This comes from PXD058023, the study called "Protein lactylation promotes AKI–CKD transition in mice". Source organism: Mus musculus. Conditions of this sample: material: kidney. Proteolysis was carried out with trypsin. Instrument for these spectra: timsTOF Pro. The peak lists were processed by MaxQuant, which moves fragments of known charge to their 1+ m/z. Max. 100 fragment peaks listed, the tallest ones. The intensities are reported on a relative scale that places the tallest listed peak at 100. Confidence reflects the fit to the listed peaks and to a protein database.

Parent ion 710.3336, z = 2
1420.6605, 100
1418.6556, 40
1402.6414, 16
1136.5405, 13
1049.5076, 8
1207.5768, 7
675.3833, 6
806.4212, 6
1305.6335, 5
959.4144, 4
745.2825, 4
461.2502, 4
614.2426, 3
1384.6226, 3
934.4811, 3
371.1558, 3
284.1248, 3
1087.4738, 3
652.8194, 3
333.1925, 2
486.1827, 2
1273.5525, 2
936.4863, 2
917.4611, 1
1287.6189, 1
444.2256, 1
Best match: DPASDQMK(+86.04)QWK (prob. 90%)
PTMs: hydroxyisobutyrylation on K8
Formula: C61H94N16O21S
Intensity explained: 31%
Bonds covered: 10 of 10
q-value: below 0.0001
Protein match: Catalase (Cat, P24270)
Organism: Mus musculus
Order not shown by the fragments: none
Explained peaks: b(3) at 284.1248, y(2) at 333.1925, b(4) at 371.1558, y(3)-NH3 at 444.2256, y(3) at 461.2502, b(5) at 486.1827, b(6) at 614.2426, y(10)^2 at 652.8194, y(4) at 675.3833, b(7) at 745.2825, y(5) at 806.4212, y(6)-NH3 at 917.4611, y(6) at 934.4811, b(8) at 959.4144, y(7) at 1049.5076, b(9) at 1087.4738, y(8) at 1136.5405, y(9) at 1207.5768, b(10) at 1273.5525